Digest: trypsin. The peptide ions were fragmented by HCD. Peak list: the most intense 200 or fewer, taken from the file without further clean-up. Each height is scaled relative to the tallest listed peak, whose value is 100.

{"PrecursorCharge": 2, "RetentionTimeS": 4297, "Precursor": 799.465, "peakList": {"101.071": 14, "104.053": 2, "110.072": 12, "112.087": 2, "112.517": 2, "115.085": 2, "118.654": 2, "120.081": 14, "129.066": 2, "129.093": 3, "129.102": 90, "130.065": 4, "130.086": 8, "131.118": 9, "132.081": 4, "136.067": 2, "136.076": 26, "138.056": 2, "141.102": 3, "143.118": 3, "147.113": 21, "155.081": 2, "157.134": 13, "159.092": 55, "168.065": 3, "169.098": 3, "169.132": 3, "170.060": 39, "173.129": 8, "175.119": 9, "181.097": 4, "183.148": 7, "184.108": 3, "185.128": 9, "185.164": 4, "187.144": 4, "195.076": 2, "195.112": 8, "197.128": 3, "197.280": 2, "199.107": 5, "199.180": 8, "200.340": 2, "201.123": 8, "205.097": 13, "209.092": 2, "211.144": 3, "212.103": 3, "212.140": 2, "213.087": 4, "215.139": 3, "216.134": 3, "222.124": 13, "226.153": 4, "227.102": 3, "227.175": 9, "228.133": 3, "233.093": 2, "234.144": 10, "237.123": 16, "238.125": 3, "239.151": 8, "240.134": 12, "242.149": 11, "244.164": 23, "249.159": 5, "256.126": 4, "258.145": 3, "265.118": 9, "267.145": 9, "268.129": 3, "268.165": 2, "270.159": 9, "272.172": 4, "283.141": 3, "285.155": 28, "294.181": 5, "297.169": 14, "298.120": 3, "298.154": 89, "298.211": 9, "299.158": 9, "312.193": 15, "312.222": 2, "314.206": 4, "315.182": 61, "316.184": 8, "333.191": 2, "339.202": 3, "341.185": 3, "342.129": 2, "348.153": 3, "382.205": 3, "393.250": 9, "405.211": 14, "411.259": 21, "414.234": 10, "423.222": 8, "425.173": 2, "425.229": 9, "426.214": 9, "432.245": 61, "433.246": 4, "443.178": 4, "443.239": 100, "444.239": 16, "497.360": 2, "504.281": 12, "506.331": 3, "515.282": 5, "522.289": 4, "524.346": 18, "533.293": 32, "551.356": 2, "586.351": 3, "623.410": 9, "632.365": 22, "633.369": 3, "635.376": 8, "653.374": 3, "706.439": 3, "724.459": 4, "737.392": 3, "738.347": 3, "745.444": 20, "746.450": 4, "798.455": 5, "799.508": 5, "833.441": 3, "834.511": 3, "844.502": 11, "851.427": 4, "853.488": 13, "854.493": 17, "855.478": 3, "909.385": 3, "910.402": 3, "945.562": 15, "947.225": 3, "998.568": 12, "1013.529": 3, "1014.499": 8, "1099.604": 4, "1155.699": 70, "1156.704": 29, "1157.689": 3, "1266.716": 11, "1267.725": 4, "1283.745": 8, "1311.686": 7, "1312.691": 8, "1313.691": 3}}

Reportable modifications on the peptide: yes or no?
None.

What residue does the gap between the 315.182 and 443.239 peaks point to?
Spacing 128.057 -> glutamine (Q), residue mass 128.059.

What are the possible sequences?
WKQPLTVIVTPTSK, probability 0.99

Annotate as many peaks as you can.
101.07 Imm-Q, 129.10 y1-H2O+, 130.09 y1-NH3+, 147.11 y1+, 159.09 Imm-W, 173.13 TV-CO internal, 181.10 TP-H2O internal, 183.15 PL-CO internal, 187.14 LT-CO internal, 197.13 LT-H2O internal, 199.11 TP internal, 201.12 TV internal, 211.14 PL internal, 215.14 LT internal, 216.13 y2-H2O+, 234.14 y2+, 294.18 PLT-H2O internal, 297.17 b2-H2O+, 298.15 b2-NH3+, 299.16 b2-NH3+ M+1, 312.19 PLT internal, 314.21 LTV internal, 315.18 b2+, 316.18 b2+ M+1, 339.20 QPL internal, 411.26 PLTV internal, 414.23 y4-H2O+, 425.23 b3-H2O+, 426.21 b3-NH3+, 432.25 y4+, 433.25 y4+ M+1, 443.24 b3+, 444.24 b3+ M+1, 515.28 y5-H2O+, 524.35 PLTVI internal, 533.29 y5+, 623.41 PLTVIV internal, 632.37 y6+, 633.37 y6+ M+1, 653.37 b5+, 737.39 b6-NH3+, 745.44 y7+, 746.45 y7+ M+1, 853.49 b7+, 945.56 y9+, 1155.70 y11+, 1156.70 y11+ M+1, 1283.75 y12+

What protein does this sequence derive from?
E3 ubiquitin-protein ligase Itchy (Itch, Q8C863, Mus musculus), residues 65 to 78.

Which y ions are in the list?
y1, y2, y4, y5, y6, y7, y9, y11 and y12.